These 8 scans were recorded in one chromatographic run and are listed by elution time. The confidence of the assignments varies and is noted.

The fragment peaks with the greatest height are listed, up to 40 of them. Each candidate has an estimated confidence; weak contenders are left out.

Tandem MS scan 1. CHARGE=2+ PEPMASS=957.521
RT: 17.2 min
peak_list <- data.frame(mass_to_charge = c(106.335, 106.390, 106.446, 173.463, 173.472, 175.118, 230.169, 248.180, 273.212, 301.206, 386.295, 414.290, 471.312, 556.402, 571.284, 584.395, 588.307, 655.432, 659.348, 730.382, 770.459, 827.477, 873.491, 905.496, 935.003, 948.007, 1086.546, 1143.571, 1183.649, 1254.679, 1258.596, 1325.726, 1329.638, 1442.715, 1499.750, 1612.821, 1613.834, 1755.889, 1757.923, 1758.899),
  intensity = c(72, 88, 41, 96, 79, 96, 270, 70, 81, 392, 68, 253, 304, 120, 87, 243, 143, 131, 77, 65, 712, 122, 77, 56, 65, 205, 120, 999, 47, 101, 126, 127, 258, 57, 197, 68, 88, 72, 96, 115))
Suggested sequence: [+229.1629]-ALGIADGPSTAAAPTGSAR with an M+1 precursor
P(correct): 99%
Modified residues: a TMT 6/10/11-plex tag on the N-terminus | Molecular formula: C78[13C]4H138N23[15N]O28 | Share of listed intensity explained: 86% | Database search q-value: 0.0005
Labelled peaks: y1+ (175.118) | intact tag (230.169) | a1+ (273.212) | b1+ (301.206) | a2+ (386.295) | b2+ (414.290) | b3+ (471.312) | a4+ (556.402) | y6-NH3+ (571.284) | b4+ (584.395) | y6+ (588.307) | b5+ (655.432) | y7+ (659.348) | y8+ (730.382) | b6+ (770.459) | b7+ (827.477) | prec-H2O++ (948.007) | y12+ (1086.546) | y13+ (1143.571) | b11+ (1183.649) | b12+ (1254.679) | y14+ (1258.596) | b13+ (1325.726) | y15+ (1329.638) | y16+ (1442.715) | y17+ (1499.750) | y18+ (1612.821) | y18+ isotope (1613.834)

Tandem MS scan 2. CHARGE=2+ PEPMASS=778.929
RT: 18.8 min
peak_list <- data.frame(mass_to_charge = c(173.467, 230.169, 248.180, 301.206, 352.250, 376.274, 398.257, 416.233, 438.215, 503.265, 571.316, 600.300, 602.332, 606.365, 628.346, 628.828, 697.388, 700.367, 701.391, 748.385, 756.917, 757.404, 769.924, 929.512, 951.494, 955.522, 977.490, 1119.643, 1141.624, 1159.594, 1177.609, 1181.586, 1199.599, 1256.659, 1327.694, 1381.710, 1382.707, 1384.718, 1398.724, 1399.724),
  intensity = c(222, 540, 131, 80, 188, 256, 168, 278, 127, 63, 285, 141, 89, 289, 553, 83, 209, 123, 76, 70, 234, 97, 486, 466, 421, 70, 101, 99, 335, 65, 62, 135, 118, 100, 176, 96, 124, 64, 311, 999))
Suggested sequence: [+229.1629]-ADSVVLDTEK[+229.1629], carrying a sodium ion in place of a proton (+21.982 Da) at an undetermined site
P(correct): 90%
Labelled peaks: intact tag (230.169) | b1+ (301.206) | y1+ (376.274) | b2+ (416.233) | b3+ (503.265) | y8++ (571.316) | b4+ (602.332) | y3+ (606.365) | y9++ (628.828) | prec-H2O++ (769.924) | b7+ (951.494) | y6+ (955.522) | y8+ (1141.624) | b9+ (1181.586) | y9+ (1256.659)

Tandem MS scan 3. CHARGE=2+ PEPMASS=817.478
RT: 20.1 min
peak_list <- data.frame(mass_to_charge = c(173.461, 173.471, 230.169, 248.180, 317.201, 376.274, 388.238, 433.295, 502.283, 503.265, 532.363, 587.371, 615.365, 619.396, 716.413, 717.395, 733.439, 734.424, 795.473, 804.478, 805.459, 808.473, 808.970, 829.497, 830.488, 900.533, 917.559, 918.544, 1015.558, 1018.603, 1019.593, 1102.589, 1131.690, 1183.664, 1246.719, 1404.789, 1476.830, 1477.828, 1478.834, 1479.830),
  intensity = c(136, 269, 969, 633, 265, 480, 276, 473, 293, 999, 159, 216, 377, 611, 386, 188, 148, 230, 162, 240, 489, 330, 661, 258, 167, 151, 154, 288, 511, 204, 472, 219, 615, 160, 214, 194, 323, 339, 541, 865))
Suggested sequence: [+229.1629]-SANITIAN[+0.9840]SVGK[+229.1629]
P(correct): 99%
Modified residues: a TMT 6/10/11-plex tag on the N-terminus, deamidation on N8 and a TMT 6/10/11-plex tag on K12 | Molecular formula: C65[13C]8H126N16[15N]2O23 | Share of listed intensity explained: 58%
Labelled peaks: intact tag (230.169) | b1+ (317.201) | y1+ (376.274) | b2+ (388.238) | y2+ (433.295) | b3+ (502.283) | y3+ (532.363) | a4+ (587.371) | b4+ (615.365) | y4+ (619.396) | b5+ (716.413) | y5-NH3+ (717.395) | y5+ (734.424) | y6+ (805.459) | prec-H2O++ (808.473) | prec-NH3++ (808.970) | b6+ (829.497) | b7+ (900.533) | y7+ (918.544) | b8+ (1015.558) | y8+ (1019.593) | b9+ (1102.589) | y10+ (1246.719)

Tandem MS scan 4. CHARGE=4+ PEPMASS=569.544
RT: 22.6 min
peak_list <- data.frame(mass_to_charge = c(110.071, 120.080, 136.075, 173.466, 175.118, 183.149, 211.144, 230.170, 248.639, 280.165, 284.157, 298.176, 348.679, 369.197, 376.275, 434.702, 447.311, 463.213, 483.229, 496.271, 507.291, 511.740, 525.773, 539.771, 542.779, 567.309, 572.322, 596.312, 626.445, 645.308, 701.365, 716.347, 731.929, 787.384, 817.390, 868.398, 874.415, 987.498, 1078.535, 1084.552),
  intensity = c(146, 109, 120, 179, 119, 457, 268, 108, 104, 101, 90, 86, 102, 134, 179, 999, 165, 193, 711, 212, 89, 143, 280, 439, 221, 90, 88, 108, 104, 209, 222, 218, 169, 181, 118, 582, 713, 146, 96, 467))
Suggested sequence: [+229.1629]-EHAEGDPIIPISAAFEH[+57.0215]R
P(correct): 75%
Labelled peaks: immonium H (110.071) | immonium F (120.080) | y1+ (175.118) | internal PI-CO (183.149) | internal PI (211.144) | intact tag (230.170) | b2++ (248.639) | internal PIS-H2O (280.165) | b3++ (284.157) | internal PIS (298.176) | b4++ (348.679) | y2+ (369.197) | b6++ (434.702) | b7++ (483.229) | b2+ (496.271) | b8++ (539.771) | y9++ (542.779) | b3+ (567.309) | b9++ (596.312) | y4+ (645.308) | y5+ (716.347) | y6+ (787.384) | b6+ (868.398) | y7+ (874.415) | y8+ (987.498) | b8+ (1078.535) | y9+ (1084.552)

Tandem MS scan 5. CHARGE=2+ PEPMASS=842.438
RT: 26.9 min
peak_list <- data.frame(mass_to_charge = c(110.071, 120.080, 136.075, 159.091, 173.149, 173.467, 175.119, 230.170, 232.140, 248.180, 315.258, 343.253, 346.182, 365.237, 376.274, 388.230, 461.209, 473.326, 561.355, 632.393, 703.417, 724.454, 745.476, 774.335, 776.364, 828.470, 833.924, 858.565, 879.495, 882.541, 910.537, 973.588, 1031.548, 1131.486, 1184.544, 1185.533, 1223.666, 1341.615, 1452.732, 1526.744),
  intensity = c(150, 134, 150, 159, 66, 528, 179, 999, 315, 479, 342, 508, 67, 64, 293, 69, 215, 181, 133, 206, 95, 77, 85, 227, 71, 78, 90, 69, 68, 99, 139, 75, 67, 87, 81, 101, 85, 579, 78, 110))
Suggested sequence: [+229.1629]-LPLNGWPTDNN[+0.9840]GR
P(correct): 50%
Could also be: [+229.1629]-LPLNGWPTDN[+0.9840]NGR, 50%
The fragments leave the site open.
Labelled peaks, assuming the first: immonium W (159.091) | y1+ (175.119) | intact tag (230.170) | y2+ (232.140) | a1+ (315.258) | b1+ (343.253) | y4+ (461.209) | b5+ (724.454) | y7+ (774.335) | prec-NH3++ (833.924) | a6+ (882.541) | b6+ (910.537) | y10+ (1131.486) | b9+ (1223.666) | y12+ (1341.615) | b11+ (1452.732)

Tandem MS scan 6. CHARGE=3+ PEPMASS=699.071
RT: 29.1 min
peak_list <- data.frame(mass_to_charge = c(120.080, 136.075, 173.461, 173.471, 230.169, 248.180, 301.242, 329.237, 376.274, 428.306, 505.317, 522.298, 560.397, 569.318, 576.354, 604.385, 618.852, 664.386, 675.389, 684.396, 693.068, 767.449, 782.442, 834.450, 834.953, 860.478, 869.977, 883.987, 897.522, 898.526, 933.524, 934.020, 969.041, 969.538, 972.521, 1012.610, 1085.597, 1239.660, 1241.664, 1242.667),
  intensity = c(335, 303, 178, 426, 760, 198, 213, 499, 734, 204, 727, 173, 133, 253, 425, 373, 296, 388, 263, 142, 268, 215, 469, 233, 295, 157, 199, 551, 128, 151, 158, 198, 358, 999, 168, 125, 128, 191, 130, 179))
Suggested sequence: unknown

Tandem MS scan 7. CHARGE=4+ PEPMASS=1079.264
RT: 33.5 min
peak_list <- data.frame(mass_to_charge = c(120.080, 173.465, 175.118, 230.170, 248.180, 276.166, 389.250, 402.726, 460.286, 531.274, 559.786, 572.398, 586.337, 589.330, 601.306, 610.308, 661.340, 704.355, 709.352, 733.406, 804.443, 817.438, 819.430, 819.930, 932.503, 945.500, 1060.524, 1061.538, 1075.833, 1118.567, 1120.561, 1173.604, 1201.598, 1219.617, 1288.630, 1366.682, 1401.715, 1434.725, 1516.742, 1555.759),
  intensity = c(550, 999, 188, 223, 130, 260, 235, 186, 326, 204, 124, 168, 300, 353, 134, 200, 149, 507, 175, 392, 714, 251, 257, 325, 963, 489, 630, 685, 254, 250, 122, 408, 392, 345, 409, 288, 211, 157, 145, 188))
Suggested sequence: [+229.1629]-LQDFAQEGTFSTPVGSGSAASAAADNSDLDLDQLDEALTR with an M+1 precursor
P(correct): 60%
Could also be: [+229.1629]-LQDFAQEGTFSTPVGSGSAASAAADN[+0.9840]SDLDLDQLDEALTR, 40%
The extra dalton could be deamidation or an isotope peak.
Labelled peaks, assuming the first: immonium F (120.080) | y1+ (175.118) | intact tag (230.170) | y2+ (276.166) | y3+ (389.250) | y4+ (460.286) | b3+ (586.337) | y5+ (589.330) | y6+ (704.355) | b4+ (733.406) | b5+ (804.443) | y7+ (817.438) | b6+ (932.503) | y8+ (945.500) | y9+ (1060.524) | b7+ (1061.538) | b8+ (1118.567) | y10+ (1173.604) | b9-H2O+ (1201.598) | b9+ (1219.617) | y11+ (1288.630) | b10+ (1366.682) | y12+ (1401.715) | y13+ (1516.742)

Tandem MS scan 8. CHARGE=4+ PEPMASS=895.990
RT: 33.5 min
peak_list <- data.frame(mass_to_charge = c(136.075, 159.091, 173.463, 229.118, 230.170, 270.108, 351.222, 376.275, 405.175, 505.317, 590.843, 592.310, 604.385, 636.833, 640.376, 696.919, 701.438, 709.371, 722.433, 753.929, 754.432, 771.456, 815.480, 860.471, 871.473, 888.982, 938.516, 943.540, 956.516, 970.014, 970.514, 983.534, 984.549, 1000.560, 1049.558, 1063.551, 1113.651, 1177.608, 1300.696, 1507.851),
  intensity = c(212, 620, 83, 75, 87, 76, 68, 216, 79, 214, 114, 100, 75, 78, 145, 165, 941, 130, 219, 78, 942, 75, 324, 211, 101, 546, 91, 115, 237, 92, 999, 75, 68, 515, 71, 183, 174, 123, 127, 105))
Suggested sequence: [+229.1629]-M[+15.9949]K[+229.1629]DIAFVLDPDGYWVEIIGQNPVEK[+229.1629] with an M+1 precursor
P(correct): 99%
Modified residues: a TMT 6/10/11-plex tag on the N-terminus, oxidation on M1, a TMT 6/10/11-plex tag on K2 and a TMT 6/10/11-plex tag on K25 | Molecular formula: C157[13C]12H262N33[15N]3O46S | Share of listed intensity explained: 82% | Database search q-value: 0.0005
Labelled peaks: immonium Y (136.075) | immonium W (159.091) | internal DI (229.118) | intact tag (230.170) | internal PDG (270.108) | y4++ (351.222) | y1+ (376.275) | y2+ (505.317) | b6++ (590.843) | y3+ (604.385) | b7++ (640.376) | b8++ (696.919) | y4+ (701.438) | b9++ (754.432) | y5+ (815.480) | b11++ (860.471) | b12++ (888.982) | y6+ (943.540) | b13++ (970.514) | y7-NH3+ (983.534) | y7+ (1000.560) | b14++ (1063.551) | y8+ (1113.651) | b16++ (1177.608) | b9+ (1507.851)

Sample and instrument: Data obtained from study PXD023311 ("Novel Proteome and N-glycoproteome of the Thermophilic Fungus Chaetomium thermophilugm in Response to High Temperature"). The specimen is from Thermochaetoides thermophila. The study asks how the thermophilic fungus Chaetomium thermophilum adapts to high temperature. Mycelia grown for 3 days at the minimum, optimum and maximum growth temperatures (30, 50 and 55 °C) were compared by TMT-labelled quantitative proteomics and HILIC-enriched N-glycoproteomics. Experimental condition: strain: CGMCC 3.17990; material: mycelium; medium: CCM medium; time: 3 days growth; temperature: 30, 50 and 55 °C mixed in one TMT set; fraction: 7. Cleaved with trypsin. Spectra were acquired by HCD fragmentation; the instrument was Q Exactive Plus.